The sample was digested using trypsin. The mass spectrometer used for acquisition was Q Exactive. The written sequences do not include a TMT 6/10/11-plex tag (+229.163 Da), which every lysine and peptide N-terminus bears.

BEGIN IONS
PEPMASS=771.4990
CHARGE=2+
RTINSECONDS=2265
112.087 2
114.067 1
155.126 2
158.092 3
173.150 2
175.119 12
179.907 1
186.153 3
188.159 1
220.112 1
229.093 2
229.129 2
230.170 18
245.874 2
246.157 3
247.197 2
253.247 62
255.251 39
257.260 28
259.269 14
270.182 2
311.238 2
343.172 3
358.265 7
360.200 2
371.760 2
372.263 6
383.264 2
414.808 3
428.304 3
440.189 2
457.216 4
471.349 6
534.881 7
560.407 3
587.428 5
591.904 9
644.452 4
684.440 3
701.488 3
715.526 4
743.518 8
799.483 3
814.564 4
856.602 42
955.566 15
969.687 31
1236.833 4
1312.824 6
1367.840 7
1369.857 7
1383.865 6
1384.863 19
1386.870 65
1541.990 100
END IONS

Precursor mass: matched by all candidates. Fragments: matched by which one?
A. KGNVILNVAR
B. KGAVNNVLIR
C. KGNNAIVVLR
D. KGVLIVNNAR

KGVLIVNNAR (D). The b and y ion matches total 6 for A, 6 for B, 5 for C and 13 for D.

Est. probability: 0.99
Peak annotations:
112.087 R-17 immonium
158.092 y_1-17
175.119 y_1
229.129 y_2-17
230.170 cleaved tag
246.157 y_2
270.182 internal GVL
343.172 y_3-17
360.200 y_3
383.264 internal GVLI
457.216 y_4-17
534.881 b_6(2+)
587.428 b_1
591.904 b_7(2+)
644.452 b_2
684.440 b_9(2+)
715.526 a_3
743.518 b_3
799.483 y_7
856.602 b_4
955.566 y_9
969.687 b_5
1541.990 p